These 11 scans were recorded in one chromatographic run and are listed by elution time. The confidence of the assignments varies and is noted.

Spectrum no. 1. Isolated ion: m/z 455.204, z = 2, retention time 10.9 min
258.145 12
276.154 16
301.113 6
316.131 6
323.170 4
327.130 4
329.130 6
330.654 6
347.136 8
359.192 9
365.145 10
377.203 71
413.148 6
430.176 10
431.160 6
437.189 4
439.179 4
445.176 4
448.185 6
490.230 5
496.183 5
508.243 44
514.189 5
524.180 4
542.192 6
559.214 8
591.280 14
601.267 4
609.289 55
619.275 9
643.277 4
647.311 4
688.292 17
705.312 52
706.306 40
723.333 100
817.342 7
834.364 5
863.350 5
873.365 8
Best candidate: GENTMTEK 99%
Intensity explained: 66%
Protein: Small ribosomal subunit protein uS7 (rpsG, B8H415)
Protein positions: 113-120
Taxon: Caulobacter vibrioides
Measured neutral mass: 908.393 Da
Interpreted peaks: y2-H2O 258.15, y2 276.15, b3 301.11, int NTM-H2O 329.13, int NTM 347.14, y3-H2O 359.19, y3 377.20, int NTMT 448.19, y4-H2O 490.23, y4 508.24, y5-H2O 591.28, y5 609.29, y6-NH3 706.31, y6 723.33, y7-H2O 834.36

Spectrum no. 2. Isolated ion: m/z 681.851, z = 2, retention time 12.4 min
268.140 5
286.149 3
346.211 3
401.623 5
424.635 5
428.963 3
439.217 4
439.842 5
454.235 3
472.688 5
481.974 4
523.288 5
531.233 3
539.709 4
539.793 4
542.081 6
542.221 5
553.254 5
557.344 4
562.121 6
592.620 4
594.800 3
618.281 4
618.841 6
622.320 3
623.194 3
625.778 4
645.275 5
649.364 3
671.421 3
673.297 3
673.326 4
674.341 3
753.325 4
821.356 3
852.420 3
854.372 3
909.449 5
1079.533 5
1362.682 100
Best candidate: ERPAPDSVHQAR 90%
Intensity explained: 50%
Protein: Triphosphate tunnel metalloenzyme family protein (CCNA_03637, A0A0H3CDM4)
Protein positions: 252-263
Taxon: Caulobacter vibrioides
Measured neutral mass: 1361.687 Da
Interpreted peaks: b2-H2O 268.14, b2 286.15, b4 454.24, b11^2 594.80, parent-NH3^2 673.33, b8 852.42, y8 909.45, parent 1362.68

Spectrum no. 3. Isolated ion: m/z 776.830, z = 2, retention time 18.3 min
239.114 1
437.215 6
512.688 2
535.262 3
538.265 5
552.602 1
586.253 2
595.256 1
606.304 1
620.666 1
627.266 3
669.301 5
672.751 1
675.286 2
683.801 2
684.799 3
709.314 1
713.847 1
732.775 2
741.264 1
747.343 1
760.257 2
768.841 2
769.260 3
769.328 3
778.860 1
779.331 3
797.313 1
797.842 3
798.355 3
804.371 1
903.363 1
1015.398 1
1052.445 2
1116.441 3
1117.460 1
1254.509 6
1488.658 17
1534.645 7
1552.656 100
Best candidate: GEIHTMSM[Oxidation]DGGVM[Oxidation]R 98%
Intensity explained: 67%
Protein: Copper(I)-binding protein (CCNA_03617, A0A0H3CFF5)
Protein positions: 67-80
Taxon: Caulobacter vibrioides
Measured neutral mass: 1551.645 Da
Interpreted peaks: b4 437.22, y5 535.26, b5 538.27, y11-CH4SO^2 595.26, y11^2 627.27, b6 669.30, y12-NH3^2 675.29, y12^2 683.80, y7-H2O 779.33, y7 797.31, b8 903.36, y9 1015.40, y10-CH4SO 1052.45, y10 1116.44, parent 1552.66

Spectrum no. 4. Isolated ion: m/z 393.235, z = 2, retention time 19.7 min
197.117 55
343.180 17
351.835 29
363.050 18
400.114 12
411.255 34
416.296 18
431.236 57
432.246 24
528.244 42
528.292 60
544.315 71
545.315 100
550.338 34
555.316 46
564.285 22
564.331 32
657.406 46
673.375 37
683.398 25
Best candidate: QLLGQAR 85%
Intensity explained: 22%
Protein: 6,7-dimethyl-8-ribityllumazine synthase 2 (ribH2, Q9A8J4)
Protein positions: 148-154
Taxon: Caulobacter vibrioides
Measured neutral mass: 784.455 Da
Interpreted peaks: y4 431.24, y5 544.32, y6 657.41

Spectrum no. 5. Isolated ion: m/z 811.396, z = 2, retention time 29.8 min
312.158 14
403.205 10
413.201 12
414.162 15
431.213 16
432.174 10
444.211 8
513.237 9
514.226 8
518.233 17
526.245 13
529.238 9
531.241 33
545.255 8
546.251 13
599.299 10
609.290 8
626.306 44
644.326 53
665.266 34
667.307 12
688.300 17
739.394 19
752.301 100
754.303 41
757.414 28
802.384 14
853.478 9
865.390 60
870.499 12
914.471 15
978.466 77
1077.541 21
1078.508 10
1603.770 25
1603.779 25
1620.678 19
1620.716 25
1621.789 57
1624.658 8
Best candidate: no confident match
Measured neutral mass: 1620.777 Da

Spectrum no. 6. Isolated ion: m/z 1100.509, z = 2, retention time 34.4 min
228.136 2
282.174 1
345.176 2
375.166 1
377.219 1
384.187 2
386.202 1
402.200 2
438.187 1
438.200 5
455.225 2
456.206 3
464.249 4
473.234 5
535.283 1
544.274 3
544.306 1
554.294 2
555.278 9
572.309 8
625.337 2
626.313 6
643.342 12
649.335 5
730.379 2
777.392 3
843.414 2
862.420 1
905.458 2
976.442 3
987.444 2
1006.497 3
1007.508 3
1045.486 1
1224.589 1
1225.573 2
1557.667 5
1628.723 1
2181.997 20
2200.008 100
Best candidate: QVSSAVASMDSMTQQNASMVK 95%
Intensity explained: 83%
Protein: Methyl-accepting chemotaxis protein (CCNA_03247, A0A0H3CEE6)
Protein positions: 545-565
Taxon: Caulobacter vibrioides
Measured neutral mass: 2199.003 Da
Interpreted peaks: b2 228.14, int VSSA 345.18, y3 377.22, b4-H2O 384.19, b4 402.20, b5-H2O 455.23, b5-NH3 456.21, y4 464.25, b5 473.23, y5 535.28, a6 544.31, b6-H2O 554.29, b6-NH3 555.28, b6 572.31, b7-H2O 625.34, b7-NH3 626.31, b7 643.34, y6 649.34, b8 730.38, y7 777.39, b9-H2O 843.41, y8 905.46, b10 976.44, y9 1006.50, y9+i 1007.51, y11 1224.59, y14 1557.67, y15 1628.72, parent 2200.01

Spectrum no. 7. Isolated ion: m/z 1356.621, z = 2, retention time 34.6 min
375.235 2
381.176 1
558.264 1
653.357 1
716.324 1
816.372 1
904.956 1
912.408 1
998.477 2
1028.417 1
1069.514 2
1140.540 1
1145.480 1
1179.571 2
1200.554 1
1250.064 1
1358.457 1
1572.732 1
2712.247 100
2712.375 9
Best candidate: not identified
Measured neutral mass: 2711.227 Da

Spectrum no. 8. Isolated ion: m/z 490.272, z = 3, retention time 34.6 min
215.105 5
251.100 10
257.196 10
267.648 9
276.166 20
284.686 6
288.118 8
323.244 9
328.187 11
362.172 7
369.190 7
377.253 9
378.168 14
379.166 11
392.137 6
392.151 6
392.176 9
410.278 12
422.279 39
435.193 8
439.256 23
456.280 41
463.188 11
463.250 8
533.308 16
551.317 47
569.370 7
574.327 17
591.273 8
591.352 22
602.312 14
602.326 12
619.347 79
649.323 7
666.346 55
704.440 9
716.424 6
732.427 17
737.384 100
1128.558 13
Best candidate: no reliable match
Measured neutral mass: 1467.794 Da

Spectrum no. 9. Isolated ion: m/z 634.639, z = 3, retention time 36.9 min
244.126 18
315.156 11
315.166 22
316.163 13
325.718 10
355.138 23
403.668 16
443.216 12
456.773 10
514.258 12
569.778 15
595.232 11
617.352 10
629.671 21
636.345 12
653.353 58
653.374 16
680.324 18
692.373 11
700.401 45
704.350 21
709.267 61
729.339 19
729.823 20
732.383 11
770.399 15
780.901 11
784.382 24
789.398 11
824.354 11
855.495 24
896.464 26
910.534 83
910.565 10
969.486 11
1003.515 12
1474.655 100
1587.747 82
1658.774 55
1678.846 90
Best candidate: unknown
Measured neutral mass: 1900.895 Da

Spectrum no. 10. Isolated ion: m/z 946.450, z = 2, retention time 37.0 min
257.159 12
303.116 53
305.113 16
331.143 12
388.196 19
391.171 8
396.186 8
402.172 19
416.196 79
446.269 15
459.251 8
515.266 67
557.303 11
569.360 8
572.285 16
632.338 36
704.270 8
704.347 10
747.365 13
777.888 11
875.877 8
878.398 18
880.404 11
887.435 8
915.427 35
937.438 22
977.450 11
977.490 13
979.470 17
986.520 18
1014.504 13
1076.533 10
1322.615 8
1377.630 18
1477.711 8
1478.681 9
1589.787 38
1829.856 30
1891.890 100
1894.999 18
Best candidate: C[Carbamidomethyl]AALVGDEVVMDGEATVR 99%
Intensity explained: 69%
Protein: 3-hydroxybutyryl-CoA dehydratase (CCNA_03613, A0A0H3CC15)
Protein positions: 123-140
Taxon: Caulobacter vibrioides
Measured neutral mass: 1890.885 Da
Interpreted peaks: y2-NH3 257.16, b3 303.12, b4 416.20, y4 446.27, b5 515.27, y5-H2O 557.30, b6 572.29, y6 632.34, y7 747.37, y8 878.40, a9 887.44, b9 915.43, parent-H2O^2 937.44, y9 977.49, b10 1014.50, y10 1076.53, y13 1377.63, y15 1589.79, parent 1891.89

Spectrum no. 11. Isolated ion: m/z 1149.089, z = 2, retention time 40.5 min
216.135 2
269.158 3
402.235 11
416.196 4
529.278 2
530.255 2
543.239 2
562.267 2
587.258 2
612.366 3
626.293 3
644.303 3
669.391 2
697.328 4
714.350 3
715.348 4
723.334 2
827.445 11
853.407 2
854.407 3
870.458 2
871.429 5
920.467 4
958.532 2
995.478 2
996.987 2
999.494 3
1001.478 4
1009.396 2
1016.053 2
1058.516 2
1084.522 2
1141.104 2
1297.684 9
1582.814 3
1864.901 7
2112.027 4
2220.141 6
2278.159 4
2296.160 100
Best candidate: unidentified
Measured neutral mass: 2296.163 Da

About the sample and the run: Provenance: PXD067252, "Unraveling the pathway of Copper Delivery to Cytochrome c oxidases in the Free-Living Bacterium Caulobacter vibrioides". Taxon: Caulobacter vibrioides NA1000. Sample details: strain: NA1000; material: whole cells. The protein sample was treated with trypsin for digestion. Spectra were acquired on timsTOF Pro.